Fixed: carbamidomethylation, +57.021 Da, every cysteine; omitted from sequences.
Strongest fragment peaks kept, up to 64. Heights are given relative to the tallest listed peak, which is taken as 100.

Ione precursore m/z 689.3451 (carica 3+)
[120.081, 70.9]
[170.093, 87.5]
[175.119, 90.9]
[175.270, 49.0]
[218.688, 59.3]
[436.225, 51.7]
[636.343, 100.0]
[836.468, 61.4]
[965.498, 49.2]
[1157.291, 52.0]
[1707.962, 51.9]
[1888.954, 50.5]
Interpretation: NMATGEIELAAESLSIFNR
Est. probability: 90%
Lower-ranked matches: none in contention
Error: -0.7 ppm
Bond coverage: 5 of 18
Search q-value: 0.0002
From protein: Aspartate--tRNA ligase (aspS, B4ETP3)
Position in protein: 86-104
Taxon: Proteus mirabilis
Observed mass: 2065.013 Da
Order not shown by the fragments: N1-A11, S13-L14, S15-I16, F17-N18
Peak annotations: y5 at 636.343; y1 at 175.119; Imm-F at 120.081; y7 at 836.468; y3 at 436.225; y8 at 965.498

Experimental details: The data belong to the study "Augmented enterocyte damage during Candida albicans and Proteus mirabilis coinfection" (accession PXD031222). Species listed for the study: Candida albicans and Proteus mirabilis HI4320. Digestion of the proteins employed trypsin. Source instrument: Q Exactive HF.